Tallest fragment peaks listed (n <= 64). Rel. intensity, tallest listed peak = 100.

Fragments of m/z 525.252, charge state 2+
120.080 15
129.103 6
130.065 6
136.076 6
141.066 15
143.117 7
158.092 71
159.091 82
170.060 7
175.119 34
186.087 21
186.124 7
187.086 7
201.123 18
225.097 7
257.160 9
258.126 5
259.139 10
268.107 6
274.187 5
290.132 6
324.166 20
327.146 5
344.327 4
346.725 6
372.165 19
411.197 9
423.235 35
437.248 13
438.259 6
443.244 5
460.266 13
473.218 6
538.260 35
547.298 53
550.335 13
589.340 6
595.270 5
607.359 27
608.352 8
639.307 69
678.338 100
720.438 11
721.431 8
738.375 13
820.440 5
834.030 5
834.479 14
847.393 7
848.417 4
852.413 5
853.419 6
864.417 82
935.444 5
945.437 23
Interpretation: NAWMSWVR, 99%
Modified residues: none
Bond coverage: 6 of 7
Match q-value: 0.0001
Source protein: Immunoglobulin heavy variable 3-15 (IGHV3-15, A0A0B4J1V0)
Location: 50-57
Observed mass: 1048.489 Da
Termini: one end was not made by the enzyme
Order not shown by the fragments: N1-A2
Fragment assignments: 175.119 -> y1 +R | 274.187 -> y2 +V | 460.266 -> y3 +W | 547.298 -> y4 +S | 678.338 -> y5 +M | 864.417 -> y6 +W | 186.087 -> b2 +NA | 372.165 -> b3 +W | 257.160 -> y2-NH3 | 443.244 -> y3-NH3 | 847.393 -> y6-NH3 | 158.092 -> a2 | 258.126 -> int. AW | 159.091 -> imm. W

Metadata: The sample was obtained from Homo sapiens. Experimental condition: material: L-PRF conditioned medium; extract: conditioned medium, 3 kDa ultrafiltration. The peptides come from proteins digested with trypsin. The fragmentation method was HCD, and the measurements were made on LTQ Orbitrap Elite.